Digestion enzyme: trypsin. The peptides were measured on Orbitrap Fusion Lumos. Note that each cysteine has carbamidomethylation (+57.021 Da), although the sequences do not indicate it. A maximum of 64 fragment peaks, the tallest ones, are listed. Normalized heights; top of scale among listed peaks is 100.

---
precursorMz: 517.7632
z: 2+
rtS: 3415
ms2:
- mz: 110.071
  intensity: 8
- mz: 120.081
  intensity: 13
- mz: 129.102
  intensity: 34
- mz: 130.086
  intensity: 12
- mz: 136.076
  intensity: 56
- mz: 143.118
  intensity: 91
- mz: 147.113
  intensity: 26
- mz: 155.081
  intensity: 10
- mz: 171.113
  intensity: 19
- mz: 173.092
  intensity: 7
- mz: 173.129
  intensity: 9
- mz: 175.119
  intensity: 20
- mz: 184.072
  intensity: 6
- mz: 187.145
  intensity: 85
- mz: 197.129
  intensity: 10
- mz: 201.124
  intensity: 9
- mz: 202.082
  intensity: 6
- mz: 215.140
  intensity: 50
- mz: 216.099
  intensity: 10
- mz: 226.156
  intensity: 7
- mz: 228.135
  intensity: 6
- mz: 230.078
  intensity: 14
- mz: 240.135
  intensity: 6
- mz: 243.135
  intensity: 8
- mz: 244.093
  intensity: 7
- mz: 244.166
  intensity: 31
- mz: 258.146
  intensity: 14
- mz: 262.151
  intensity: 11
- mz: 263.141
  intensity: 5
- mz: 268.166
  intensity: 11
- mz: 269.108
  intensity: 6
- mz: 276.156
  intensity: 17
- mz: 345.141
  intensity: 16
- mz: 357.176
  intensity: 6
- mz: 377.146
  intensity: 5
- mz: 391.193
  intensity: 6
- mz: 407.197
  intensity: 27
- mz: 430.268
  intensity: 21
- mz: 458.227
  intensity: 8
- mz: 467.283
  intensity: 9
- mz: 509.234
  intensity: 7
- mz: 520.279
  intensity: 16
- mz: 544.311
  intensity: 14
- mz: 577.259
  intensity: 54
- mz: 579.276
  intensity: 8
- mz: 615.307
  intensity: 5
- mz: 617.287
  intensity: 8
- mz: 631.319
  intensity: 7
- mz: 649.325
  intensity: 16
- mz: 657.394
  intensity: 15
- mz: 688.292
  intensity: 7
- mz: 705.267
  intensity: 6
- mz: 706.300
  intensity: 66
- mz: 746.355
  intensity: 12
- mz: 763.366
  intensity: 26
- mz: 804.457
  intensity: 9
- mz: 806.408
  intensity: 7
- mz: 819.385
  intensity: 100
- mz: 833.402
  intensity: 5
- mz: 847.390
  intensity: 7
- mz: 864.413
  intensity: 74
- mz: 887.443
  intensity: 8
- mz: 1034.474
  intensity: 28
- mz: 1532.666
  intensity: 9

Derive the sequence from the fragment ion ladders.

The precursor m/z of 517.7632 at charge 2+ translates to a neutral mass of 1033.512 Da.

In the y series, reading runs from the C-terminus and begins at water plus a proton (19.018):
y1 147.113: +128.095 = K
y2 276.156: +129.043 = E
y3 407.197: +131.041 = M
y4 520.279: +113.082 = L/I
y5 649.325: +129.046 = E
y6 763.366: +114.041 = N
y7 864.413: +101.047 = T
What is left from the last y ion to MH+: 170.11 = a gap that fits A + V, or G + L/I (order open)

These singly charged ions give only part of the sequence: [170.11 Da]TNELMEK. Mass does not tell L from I, so L stands for either.

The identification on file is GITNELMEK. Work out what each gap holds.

GI accounts for the 170.11 gap (calc. 170.106).
Calculated mass 1033.511 Da; observed 1033.512 Da.

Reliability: confident, 99%
Fragment ions:
  129.102 y1-H2O
  130.086 y1-NH3
  143.118 a2
  147.113 y1
  171.113 b2
  244.166 a3
  258.146 y2-H2O
  276.156 y2
  345.141 TNE internal
  357.176 NEL internal
  407.197 y3
  458.227 ITNE internal
  520.279 y4
  631.319 y5-H2O
  649.325 y5
  763.366 y6
  847.390 y7-NH3
  864.413 y7